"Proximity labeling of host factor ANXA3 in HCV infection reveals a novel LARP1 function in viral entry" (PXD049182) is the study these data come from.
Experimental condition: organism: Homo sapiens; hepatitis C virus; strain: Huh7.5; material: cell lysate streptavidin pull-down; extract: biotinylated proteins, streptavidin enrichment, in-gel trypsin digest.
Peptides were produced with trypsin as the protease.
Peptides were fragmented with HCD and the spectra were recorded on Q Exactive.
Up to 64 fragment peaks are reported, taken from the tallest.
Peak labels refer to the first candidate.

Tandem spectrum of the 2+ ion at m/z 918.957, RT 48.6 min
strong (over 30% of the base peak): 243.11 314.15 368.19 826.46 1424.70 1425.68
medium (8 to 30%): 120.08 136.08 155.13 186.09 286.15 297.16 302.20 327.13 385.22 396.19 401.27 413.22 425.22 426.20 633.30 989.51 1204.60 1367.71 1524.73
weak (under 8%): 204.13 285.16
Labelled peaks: imm F 120.08, imm Y 136.08, y1 155.13, internal AN 186.09, b3 243.11, internal NAV 285.16, a4 286.15, y2 302.20, b4 314.15, internal PDN 327.13, a5 385.22, b5-17 396.19, y3 401.27, b5 413.22, internal PDNV 426.20, b7 633.30, y7 826.46, y8 989.51, y12 1424.70
Peptide: GANAVGYTNYPDNVVFK(+8)
ID confidence: 99%
Other possibilities: none
Modifications: a heavy SILAC label on K17
Monoisotopic mass: 1835.8934 Da
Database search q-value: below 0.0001
Protein match: Pyruvate carboxylase, mitochondrial (PC, P11498)
Protein positions: 645-661
Neutral mass: 1835.899 Da
Order taken from the database: G1-N3, G6-Y7, T8-N9, P11-V14